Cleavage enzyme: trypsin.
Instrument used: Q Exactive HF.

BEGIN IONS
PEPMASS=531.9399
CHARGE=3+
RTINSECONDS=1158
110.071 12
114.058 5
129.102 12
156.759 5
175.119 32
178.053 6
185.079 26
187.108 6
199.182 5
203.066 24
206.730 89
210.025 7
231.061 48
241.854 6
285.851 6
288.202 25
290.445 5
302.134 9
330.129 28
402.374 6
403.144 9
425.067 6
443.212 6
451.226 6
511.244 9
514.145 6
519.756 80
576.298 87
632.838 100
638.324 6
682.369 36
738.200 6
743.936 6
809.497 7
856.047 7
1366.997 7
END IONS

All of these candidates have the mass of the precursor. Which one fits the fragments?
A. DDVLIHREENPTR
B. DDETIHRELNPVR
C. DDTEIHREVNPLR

A fits best.

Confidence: almost certain
Peak annotations:
imm(H) 110.071
y1 175.119
a2 203.066
b2 231.061
a3 302.134
b3 330.129
b4 443.212
y7++ 451.226
y8-NH3++ 511.244
y8++ 519.756
y9++ 576.298
y10++ 632.838
y11++ 682.369